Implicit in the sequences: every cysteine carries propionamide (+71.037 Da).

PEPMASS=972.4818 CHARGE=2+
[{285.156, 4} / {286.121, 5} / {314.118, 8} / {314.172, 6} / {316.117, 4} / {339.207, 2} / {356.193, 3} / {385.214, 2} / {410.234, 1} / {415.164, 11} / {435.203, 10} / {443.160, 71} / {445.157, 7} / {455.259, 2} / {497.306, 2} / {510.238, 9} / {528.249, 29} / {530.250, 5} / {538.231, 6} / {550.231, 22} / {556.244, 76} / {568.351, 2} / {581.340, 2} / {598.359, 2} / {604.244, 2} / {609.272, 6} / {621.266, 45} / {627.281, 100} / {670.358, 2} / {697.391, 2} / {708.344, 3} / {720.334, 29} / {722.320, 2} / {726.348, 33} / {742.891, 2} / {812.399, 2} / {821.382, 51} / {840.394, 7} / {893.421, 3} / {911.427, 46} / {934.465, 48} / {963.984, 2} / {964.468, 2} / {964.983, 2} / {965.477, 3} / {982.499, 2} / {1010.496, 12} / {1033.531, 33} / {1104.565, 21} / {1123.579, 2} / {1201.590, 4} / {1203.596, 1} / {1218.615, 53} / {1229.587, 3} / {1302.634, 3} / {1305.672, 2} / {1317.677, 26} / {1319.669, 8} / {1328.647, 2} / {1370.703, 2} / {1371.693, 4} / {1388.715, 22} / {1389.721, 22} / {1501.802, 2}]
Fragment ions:
y3: 435.20
y4: 550.23
y5: 621.27
y6: 720.33
y7: 821.38
y8: 934.47
y9: 1033.53
y10: 1104.57
y11: 1218.62
y12: 1317.68
y13: 1388.72
y14: 1501.80
b3: 314.12
b4: 443.16
b5: 556.24
b6: 627.28
b7: 726.35
b8: 840.39
b9: 911.43
b10: 1010.50
b11: 1123.58
y5-NH3: 604.24
y11-NH3: 1201.59
y13-H2O: 1370.70
y13-NH3: 1371.69
y14-NH3++: 742.89
b5-H2O: 538.23
b6-H2O: 609.27
b7-H2O: 708.34
b9-H2O: 893.42
b13-H2O: 1305.67
a3: 286.12
a4: 415.16
a5: 528.25
a8: 812.40
a10: 982.50
internal AVN: 285.16
internal AEI: 314.17
internal AVNA: 356.19
y13 iso1: 1389.72
Sequences that fit: {"[Gln->pyro-Glu]-QMAEIAVNAVLTVADMER": "99%"}
Calculated mass: 1942.9492 Da
Explained intensity: 92%
Bonds covered: 13 of 17
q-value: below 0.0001
Source protein: T-complex protein 1 subunit epsilon (CCT5, P48643)
Residues: 184-201
Organism: Homo sapiens
Precursor neutral mass: 1942.949 Da
Order taken from the database: Q1-A3, M16-R18

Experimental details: Organism: Homo sapiens. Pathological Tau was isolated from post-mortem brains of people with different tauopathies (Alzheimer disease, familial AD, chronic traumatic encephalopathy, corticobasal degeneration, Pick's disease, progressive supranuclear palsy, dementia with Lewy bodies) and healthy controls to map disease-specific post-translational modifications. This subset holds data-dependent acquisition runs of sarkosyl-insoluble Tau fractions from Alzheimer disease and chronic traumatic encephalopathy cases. The sample: material: cerebral cortex; clinical group: chronic traumatic encephalopathy; extract: sarkosyl-insoluble fraction. Cleavage enzyme: trypsin. The instrument in this experiment was timsTOF Pro.